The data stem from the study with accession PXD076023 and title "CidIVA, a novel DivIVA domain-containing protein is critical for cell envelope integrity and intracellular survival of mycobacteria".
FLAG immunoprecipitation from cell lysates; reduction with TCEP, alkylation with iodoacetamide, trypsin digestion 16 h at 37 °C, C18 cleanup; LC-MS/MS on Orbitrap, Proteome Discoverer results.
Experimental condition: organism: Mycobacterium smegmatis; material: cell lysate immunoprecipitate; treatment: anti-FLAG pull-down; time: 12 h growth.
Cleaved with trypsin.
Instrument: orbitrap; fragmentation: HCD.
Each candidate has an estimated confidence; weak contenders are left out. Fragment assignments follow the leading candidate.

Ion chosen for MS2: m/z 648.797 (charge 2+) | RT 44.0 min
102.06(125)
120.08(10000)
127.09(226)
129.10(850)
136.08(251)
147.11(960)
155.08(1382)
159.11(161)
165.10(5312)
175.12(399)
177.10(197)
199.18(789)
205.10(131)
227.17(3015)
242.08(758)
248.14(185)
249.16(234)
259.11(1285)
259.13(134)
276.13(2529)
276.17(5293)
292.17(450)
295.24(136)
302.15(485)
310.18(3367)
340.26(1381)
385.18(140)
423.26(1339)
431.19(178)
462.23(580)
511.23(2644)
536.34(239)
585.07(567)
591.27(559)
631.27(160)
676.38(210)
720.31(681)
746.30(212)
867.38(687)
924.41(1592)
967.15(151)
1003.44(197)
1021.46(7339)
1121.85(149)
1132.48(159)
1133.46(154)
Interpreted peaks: y1 +R at 175.12; y2 +T at 276.17; y4 +AD at 462.23; y5 +E at 591.27; y6 +E at 720.31; y7 +F at 867.38; y8 +G at 924.41; y9 +P at 1021.46; y9(2+) at 511.23; b2 +FQ at 276.13; b2-NH3 at 259.11; a2 at 248.14; int(PG-CO) at 127.09; int(PG) at 155.08; int(GF-CO) at 177.10; int(GF) at 205.10; int(PGF) at 302.15; int(PGFE) at 431.19; int(PGFEEA) at 631.27; imm E at 102.06; imm F at 120.08
First choice: FQPGFEEADTR
Probability: 0.99
Molecular formula: C57H81N15O20; Calculated mass: 1295.5782 Da; Share of listed intensity explained: 63%; Bond coverage: 8 of 10; Order not shown by the fragments: F1-Q2, A8-D9